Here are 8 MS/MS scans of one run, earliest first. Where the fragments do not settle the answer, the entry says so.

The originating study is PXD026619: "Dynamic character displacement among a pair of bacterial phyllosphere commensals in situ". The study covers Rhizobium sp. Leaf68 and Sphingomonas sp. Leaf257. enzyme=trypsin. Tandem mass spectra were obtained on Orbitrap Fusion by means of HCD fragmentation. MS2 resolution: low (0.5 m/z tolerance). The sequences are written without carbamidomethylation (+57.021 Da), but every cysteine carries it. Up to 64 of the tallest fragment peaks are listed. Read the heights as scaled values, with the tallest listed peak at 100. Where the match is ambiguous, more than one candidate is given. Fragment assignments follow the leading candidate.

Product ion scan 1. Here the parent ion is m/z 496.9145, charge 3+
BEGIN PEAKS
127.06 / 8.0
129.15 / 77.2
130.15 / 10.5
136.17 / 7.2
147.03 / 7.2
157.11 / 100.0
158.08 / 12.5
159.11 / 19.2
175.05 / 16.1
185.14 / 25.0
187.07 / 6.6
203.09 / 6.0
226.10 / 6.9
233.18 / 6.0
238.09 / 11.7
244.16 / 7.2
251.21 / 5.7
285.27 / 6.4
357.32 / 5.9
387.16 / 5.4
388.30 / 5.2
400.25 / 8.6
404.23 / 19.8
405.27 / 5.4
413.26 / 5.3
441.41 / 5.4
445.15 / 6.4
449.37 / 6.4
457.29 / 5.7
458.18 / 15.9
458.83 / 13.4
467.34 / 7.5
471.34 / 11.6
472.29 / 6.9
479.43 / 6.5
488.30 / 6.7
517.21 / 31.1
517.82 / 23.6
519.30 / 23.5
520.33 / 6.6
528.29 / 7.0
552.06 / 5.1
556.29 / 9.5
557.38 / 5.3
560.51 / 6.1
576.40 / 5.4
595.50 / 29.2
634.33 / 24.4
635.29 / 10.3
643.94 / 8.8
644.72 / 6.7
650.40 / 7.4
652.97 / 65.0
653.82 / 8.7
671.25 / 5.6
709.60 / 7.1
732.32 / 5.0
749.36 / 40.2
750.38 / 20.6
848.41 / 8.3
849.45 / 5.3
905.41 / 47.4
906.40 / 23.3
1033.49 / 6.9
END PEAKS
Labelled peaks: 157.11 is a2 or y1-H2O, 175.05 is y1, 185.14 is b2, 357.32 is b4, 404.23 is y3, 405.27 is y3 iso1, 517.21 is y9++, 519.30 is y4, 520.33 is y4 iso1, 556.29 is a6, 595.50 is y11++, 634.33 is y5, 635.29 is y5 iso1, 643.94 is y12-H2O++, 652.97 is y12++, 709.60 is y13++, 732.32 is y6-NH3, 749.36 is y6, 750.38 is y6 iso1, 848.41 is y7, 849.45 is y7 iso1, 905.41 is y8, 906.40 is y8 iso1, 1033.49 is y9
Peptide: ALDGVKGVN[Deamidated]DDQTR - 90%
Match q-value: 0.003
Precursor neutral mass: 1487.722 Da

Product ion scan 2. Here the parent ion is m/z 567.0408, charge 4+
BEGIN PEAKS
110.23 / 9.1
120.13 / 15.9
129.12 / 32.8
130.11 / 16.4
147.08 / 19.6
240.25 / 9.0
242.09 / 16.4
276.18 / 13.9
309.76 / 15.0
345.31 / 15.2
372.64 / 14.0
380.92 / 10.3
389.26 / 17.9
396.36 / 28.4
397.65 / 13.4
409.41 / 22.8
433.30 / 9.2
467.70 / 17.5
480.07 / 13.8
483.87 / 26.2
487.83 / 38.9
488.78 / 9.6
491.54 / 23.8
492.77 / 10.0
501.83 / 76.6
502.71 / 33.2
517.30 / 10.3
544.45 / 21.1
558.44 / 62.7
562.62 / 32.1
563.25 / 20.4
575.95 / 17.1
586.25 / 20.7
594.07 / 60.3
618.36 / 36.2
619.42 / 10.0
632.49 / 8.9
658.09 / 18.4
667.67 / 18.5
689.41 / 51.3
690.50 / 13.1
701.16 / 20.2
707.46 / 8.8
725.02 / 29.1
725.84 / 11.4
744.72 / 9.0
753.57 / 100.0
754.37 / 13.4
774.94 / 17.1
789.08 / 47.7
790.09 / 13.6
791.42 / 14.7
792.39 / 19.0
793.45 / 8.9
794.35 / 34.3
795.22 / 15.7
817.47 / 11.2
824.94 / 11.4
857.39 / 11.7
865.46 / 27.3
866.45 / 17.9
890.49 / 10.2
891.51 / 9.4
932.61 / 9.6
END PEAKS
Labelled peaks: none made
Peptide: no peptide assigned
Precursor neutral mass: 2264.134 Da

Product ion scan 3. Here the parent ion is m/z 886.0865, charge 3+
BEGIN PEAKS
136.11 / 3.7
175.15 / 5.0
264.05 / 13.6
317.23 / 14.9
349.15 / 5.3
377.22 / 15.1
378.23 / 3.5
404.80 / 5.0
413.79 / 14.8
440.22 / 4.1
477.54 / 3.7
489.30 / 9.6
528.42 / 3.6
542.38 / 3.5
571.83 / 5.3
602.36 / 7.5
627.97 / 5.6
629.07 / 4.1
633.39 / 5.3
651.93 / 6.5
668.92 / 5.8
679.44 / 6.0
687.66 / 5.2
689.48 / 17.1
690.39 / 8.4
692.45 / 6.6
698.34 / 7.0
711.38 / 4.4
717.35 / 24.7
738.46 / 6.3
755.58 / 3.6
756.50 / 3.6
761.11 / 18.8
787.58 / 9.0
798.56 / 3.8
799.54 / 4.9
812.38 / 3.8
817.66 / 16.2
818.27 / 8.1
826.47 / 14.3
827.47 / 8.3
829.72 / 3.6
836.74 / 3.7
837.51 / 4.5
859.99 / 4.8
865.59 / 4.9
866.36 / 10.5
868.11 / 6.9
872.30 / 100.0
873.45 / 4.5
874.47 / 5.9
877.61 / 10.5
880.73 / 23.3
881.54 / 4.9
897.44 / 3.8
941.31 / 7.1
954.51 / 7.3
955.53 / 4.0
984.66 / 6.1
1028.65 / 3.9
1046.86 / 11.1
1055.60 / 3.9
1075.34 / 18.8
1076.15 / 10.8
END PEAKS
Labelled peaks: 136.11 is imm. Y, 175.15 is y1, 264.05 is b2, 317.23 is y3, 349.15 is a3, 377.22 is b3, 378.23 is b3 iso1, 413.79 is y8++, 489.30 is y5, 542.38 is b10++, 571.83 is y12++, 602.36 is y6, 651.93 is y13++, 689.48 is y7, 690.39 is y7 iso1, 761.11 is y23+++, 787.58 is y16++, 817.66 is y25+++, 826.47 is y8, 827.47 is y8 iso1, 872.30 is y18++, 897.44 is y9, 954.51 is y10, 955.53 is y10 iso1, 1046.86 is y21++, 1055.60 is y11, 1075.34 is y22++
Peptide: [Carbamyl]-YGLMGPNHAVVTACSTGAHSIGDAAR - 90%
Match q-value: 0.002
Precursor neutral mass: 2655.238 Da

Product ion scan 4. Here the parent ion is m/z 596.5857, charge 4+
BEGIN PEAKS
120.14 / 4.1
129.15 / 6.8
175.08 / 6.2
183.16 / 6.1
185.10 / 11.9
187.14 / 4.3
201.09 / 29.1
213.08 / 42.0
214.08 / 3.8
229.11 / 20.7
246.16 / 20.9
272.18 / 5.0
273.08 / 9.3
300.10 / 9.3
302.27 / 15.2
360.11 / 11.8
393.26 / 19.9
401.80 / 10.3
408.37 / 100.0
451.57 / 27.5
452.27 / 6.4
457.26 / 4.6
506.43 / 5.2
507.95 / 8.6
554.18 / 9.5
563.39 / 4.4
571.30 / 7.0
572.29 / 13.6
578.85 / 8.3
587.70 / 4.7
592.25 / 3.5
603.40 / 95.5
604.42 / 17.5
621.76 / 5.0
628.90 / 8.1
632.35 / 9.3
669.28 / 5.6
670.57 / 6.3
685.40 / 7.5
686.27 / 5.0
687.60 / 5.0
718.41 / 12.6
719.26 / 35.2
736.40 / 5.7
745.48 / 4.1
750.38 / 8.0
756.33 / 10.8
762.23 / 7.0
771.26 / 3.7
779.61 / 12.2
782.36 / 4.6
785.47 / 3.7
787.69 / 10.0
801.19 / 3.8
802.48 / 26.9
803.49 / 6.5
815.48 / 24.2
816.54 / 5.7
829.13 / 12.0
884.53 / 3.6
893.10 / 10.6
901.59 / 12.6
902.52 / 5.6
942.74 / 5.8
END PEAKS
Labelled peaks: 175.08 is y1, 201.09 is a2, 229.11 is b2, 302.27 is a3, 401.80 is y7++, 451.57 is y8++, 507.95 is y9++, 572.29 is y10++, 628.90 is y17+++, 632.35 is y5, 719.26 is y20+++, 745.48 is y6, 779.61 is y14++, 785.47 is y7-NH3, 802.48 is y7, 803.49 is y7 iso1, 829.13 is y15++, 893.10 is y16++, 901.59 is y8, 902.52 is y8 iso1, 942.74 is y17++
Peptide: VETGIVKVGEEVEIVGIQE[Methyl]SVR - 85%
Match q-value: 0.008
Precursor neutral mass: 2382.314 Da

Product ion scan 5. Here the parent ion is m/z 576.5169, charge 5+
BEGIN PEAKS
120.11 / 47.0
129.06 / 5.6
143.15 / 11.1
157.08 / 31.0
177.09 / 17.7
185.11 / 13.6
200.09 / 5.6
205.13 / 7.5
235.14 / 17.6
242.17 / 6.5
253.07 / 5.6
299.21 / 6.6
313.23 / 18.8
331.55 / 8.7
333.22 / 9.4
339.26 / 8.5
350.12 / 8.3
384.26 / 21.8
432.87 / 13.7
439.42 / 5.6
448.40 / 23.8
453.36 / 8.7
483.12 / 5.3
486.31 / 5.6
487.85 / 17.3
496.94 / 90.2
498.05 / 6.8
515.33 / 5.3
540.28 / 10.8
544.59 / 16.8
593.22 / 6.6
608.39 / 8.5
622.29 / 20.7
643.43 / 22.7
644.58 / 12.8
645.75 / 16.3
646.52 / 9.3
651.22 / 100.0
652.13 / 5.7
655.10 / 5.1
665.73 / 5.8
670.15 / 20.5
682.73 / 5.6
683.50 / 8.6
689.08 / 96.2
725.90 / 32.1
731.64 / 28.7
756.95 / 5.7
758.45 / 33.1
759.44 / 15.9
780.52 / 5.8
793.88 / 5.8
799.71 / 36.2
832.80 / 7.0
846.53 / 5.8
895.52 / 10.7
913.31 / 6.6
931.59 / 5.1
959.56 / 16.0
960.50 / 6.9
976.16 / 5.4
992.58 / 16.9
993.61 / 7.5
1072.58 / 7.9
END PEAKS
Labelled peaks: 120.11 is imm. F, 129.06 is y1-H2O, 157.08 is a2, 185.11 is b2, 313.23 is b3, 384.26 is b4, 448.40 is y8++, 496.94 is y9++, 540.28 is b6, 608.39 is b12++, 622.29 is y17+++, 643.43 is y6, 651.22 is y18+++, 689.08 is y19+++, 731.64 is y20+++, 758.45 is y7, 759.44 is y7 iso1, 799.71 is y22+++, 895.52 is y8, 976.16 is y18++, 992.58 is y9, 993.61 is y9 iso1
Peptide: ALQAVGFQISSIRDVTSIPHN[Deamidated]GVRPSK - 85%
Precursor neutral mass: 2877.548 Da

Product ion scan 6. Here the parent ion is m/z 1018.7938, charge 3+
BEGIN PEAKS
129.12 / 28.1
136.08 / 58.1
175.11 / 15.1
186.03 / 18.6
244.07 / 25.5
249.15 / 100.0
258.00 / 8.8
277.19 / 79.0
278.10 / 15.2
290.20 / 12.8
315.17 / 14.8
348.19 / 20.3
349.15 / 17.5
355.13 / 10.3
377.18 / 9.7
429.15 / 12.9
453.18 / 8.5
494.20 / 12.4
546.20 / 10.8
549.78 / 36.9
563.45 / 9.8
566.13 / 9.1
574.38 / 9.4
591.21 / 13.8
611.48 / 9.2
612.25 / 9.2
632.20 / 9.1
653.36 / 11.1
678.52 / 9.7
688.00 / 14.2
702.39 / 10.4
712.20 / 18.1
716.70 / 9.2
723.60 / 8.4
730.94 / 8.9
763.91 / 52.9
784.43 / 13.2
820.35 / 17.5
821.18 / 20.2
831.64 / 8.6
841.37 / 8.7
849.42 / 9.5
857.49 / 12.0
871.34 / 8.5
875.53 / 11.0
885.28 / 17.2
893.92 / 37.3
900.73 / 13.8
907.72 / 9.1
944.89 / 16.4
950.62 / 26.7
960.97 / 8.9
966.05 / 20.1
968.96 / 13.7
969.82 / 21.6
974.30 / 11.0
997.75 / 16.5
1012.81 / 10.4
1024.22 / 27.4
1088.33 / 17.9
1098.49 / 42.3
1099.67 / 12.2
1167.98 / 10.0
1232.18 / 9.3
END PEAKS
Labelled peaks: 136.08 is imm. Y, 175.11 is y1, 249.15 is a2, 277.19 is b2, 290.20 is y2, 348.19 is b3, 549.78 is y9++, 702.39 is b7-H2O, 712.20 is y6, 763.91 is y13++, 841.37 is y7, 857.49 is b15++, 893.92 is y15++, 950.62 is y16++, 1012.81 is parent-H2O+++, 1024.22 is y17++, 1088.33 is y18++, 1098.49 is y9, 1099.67 is y9 iso1, 1167.98 is y19++, 1232.18 is y21++
Peptide: IYAN[Deamidated]EGACQFLFLKGNEPCETSYADR - 75%; else IYANEGACQFLFLKGNEPCETSYADR picked at isotope +1 - 10%; else IYANEGACQ[Deamidated]FLFLKGNEPCETSYADR - 10%
Precursor neutral mass: 3053.360 Da

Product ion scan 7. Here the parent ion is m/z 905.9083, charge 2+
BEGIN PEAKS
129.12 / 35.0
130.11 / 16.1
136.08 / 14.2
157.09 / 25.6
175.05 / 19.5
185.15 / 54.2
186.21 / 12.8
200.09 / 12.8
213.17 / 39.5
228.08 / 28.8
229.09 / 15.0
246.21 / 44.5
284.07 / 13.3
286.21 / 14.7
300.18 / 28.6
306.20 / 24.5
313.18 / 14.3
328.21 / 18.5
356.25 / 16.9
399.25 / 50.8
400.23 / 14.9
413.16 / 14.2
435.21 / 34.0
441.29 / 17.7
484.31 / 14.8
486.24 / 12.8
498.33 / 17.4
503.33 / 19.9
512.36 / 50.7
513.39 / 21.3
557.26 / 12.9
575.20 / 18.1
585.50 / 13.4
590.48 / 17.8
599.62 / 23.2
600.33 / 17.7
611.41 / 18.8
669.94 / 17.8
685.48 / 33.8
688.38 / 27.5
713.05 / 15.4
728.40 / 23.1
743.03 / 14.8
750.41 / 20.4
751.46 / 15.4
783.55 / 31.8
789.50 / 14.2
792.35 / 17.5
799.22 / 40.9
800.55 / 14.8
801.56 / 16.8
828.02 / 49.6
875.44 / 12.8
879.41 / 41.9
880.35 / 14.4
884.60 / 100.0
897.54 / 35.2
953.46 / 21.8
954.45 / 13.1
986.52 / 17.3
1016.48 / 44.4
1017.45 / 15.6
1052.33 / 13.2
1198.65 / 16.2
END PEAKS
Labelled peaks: 129.12 is a1, 136.08 is imm. Y, 157.09 is b1, 175.05 is y1, 200.09 is a2, 228.08 is b2, 306.20 is y2, 328.21 is a3, 356.25 is b3, 435.21 is y3, 486.24 is b4-NH3, 503.33 is b4, 590.48 is y9++, 728.40 is y11++, 750.41 is y6, 792.35 is y12++, 828.02 is y13++, 879.41 is y7, 880.35 is y7 iso1, 1016.48 is y8, 1017.45 is y8 iso1
Peptide: [Carbamyl]-LAQFEYHESIDEMR - 85%
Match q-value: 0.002
Precursor neutral mass: 1809.802 Da

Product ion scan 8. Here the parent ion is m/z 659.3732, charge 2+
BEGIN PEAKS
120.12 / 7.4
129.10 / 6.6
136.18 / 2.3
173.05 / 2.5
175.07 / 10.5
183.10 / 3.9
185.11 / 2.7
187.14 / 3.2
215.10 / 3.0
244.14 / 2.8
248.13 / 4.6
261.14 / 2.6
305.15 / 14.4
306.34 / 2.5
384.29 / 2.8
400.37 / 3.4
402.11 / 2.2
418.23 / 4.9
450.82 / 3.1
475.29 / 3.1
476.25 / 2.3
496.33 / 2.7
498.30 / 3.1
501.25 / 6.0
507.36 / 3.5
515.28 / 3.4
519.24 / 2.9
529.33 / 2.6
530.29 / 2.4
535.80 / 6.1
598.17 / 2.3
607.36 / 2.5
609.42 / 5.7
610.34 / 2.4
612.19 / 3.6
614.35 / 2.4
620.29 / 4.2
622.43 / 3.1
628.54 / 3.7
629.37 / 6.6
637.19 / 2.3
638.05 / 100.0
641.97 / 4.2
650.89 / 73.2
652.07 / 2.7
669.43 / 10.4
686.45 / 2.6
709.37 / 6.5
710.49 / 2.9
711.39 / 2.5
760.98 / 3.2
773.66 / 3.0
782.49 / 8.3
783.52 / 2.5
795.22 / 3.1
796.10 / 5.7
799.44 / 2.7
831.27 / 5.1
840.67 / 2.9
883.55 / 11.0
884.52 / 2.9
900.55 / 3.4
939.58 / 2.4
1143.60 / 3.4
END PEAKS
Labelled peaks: 120.12 is imm. F, 175.07 is y1, 248.13 is b2, 305.15 is b3, 418.23 is b4, 450.82 is y8++, 501.25 is b5-H2O, 507.36 is y9++, 515.28 is y4, 519.24 is b5, 535.80 is y10++, 609.42 is y11++, 614.35 is b6-H2O, 629.37 is y5, 669.43 is y6-NH3, 686.45 is y6, 782.49 is y7-NH3, 783.52 is y7-NH3 iso1, 799.44 is y7, 883.55 is y8-NH3, 884.52 is y8-NH3 iso1, 900.55 is y8, 1143.60 is b11
Peptide: [Carbamyl]-GFGLTLGNALRR - 90%
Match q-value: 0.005
Precursor neutral mass: 1316.732 Da